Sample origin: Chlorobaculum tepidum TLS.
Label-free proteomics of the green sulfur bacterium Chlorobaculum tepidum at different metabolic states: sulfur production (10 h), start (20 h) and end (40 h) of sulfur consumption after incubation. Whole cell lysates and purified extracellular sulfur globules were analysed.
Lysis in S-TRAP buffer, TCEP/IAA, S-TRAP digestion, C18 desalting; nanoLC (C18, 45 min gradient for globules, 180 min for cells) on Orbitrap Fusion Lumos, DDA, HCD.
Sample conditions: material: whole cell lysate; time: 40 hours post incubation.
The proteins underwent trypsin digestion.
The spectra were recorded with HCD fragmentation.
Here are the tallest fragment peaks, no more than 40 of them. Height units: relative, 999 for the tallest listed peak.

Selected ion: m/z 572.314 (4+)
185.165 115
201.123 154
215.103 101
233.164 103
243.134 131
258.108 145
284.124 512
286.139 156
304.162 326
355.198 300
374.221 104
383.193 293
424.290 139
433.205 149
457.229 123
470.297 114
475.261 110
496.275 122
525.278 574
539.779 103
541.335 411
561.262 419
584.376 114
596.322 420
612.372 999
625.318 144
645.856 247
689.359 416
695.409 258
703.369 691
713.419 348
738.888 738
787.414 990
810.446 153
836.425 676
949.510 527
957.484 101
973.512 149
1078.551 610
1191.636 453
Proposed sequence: KLIDAATPADVLELFKQEER (confident, 99%)
Modifications: none | Chemical formula: C102H168N26O33 | Theoretical neutral mass: 2285.2267 Da | Backbone bonds with an ion: 15 of 19 | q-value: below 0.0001 | Observed mass: 2285.227 Da
Fragment annotation: 215.10 = DV internal; 243.13 = LE internal; 258.11 = QE internal; 284.12 = PAD internal; 286.14 = ADV internal; 304.16 = y2; 383.19 = PADV internal; 433.21 = y3; 457.23 = DVLE internal; 470.30 = b4; 475.26 = y7(2+); 496.28 = PADVL internal; 525.28 = y13(3+); 539.78 = y8(2+); 541.34 = b5; 561.26 = y4; 584.38 = a6; 596.32 = y9(2+); 612.37 = b6; 625.32 = PADVLE internal; 645.86 = y10(2+); 689.36 = y5; 695.41 = b7-H2O; 703.37 = y11(2+); 713.42 = b7; 738.89 = y12(2+); 787.41 = y13(2+); 836.43 = y6; 949.51 = y7; 957.48 = y17-H2O(2+); 1078.55 = y8; 1191.64 = y9